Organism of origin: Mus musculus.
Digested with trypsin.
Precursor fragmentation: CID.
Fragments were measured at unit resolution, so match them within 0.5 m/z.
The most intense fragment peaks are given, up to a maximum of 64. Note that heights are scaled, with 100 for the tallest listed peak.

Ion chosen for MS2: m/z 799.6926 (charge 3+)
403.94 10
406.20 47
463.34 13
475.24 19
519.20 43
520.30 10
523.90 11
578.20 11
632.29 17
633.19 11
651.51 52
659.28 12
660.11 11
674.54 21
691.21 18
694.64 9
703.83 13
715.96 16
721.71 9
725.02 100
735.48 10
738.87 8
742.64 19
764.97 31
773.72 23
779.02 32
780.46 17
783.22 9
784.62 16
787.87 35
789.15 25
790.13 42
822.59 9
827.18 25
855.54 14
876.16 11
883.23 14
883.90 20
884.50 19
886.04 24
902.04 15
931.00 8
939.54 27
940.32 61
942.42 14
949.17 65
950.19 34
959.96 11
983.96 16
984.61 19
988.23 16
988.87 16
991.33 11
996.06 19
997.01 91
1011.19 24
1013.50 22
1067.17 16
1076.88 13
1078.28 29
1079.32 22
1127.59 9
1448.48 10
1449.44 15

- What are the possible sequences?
  [TMT6plex]-MQNWC[Carbamidomethyl]PSWSDDEIIC[Carbamidomethyl]AR
Est. probability: 0.99

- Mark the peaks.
  406.20 y3+; 519.20 y4+; 520.30 y4+ isotope; 632.29 y5+; 651.51 b8-H2O++; 694.64 b9-H2O++; 703.83 b9++; 725.02 y12++; 789.15 b4+; 876.16 y7+; 883.23 b12++; 940.32 b13++; 949.17 b5+; 950.19 b5+ isotope; 991.33 y8+; 1078.28 y9+; 1079.32 y9+ isotope; 1448.48 y12+